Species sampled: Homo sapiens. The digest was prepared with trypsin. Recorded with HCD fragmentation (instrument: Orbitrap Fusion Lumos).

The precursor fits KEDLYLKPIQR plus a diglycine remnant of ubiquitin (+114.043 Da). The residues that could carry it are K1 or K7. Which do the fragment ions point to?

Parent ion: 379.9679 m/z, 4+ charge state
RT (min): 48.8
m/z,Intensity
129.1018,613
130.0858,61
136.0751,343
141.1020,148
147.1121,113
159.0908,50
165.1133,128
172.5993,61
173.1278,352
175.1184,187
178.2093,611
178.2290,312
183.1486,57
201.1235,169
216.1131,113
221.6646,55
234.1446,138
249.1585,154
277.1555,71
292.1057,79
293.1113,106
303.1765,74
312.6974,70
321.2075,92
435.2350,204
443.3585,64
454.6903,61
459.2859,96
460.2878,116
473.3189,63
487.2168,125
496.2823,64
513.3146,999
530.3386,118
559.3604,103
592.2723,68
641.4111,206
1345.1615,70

K1 fits y7^2 at 459.2859, b3 at 487.2168 and y5 at 641.4111; the alternative, K7, fails to. The modification sits at K1, so the peptide is K[GG]EDLYLKPIQR.

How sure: very strong, 99%
Fragment ions:
136.0751: imm(Y)
175.1184: y1
303.1765: y2
312.6974: y5-NH3^2
321.2075: y5^2
459.2859: y7^2
487.2168: b3
496.2823: y4-NH3
513.3146: y4
641.4111: y5